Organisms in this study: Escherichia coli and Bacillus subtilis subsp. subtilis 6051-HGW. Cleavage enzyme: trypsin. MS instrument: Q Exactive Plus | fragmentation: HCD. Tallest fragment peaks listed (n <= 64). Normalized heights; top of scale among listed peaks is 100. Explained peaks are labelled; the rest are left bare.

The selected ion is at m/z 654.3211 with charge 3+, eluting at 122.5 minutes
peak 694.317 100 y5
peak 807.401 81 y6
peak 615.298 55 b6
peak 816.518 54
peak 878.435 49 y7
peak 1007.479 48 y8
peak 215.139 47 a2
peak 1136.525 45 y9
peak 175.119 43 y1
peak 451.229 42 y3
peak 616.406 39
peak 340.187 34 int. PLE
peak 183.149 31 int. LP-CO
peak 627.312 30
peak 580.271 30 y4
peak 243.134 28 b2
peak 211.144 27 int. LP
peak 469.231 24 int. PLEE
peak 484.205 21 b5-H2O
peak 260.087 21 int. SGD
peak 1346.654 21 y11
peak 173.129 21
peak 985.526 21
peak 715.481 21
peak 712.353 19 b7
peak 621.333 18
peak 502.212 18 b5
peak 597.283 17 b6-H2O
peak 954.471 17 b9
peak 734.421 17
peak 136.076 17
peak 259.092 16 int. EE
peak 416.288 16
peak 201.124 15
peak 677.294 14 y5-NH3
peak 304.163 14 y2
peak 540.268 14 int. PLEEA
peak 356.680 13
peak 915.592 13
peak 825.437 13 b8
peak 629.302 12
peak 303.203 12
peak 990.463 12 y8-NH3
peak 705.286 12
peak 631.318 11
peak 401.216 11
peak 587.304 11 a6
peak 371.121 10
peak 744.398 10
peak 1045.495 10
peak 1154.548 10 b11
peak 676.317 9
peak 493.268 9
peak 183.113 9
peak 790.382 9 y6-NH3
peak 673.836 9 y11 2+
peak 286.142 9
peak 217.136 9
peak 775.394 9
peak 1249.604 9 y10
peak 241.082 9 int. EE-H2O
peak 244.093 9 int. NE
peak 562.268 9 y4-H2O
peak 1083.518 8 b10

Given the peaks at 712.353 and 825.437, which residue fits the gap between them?
Difference 113.084, in line with leucine or isoleucine (L/I) (residue mass 113.084).

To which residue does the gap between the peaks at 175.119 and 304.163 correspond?
Gap 129.044: glutamate (E), residue mass 129.043.

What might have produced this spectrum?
{"LESGDLPLEEALNEFER": "99%"}

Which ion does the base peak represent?
m/z 694.317: y5, the last 5 residues (NEFER), charge 1+.

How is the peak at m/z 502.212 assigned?
The signal at m/z 502.212 is annotated b5: the first 5 residues (LESGD), charge 1+.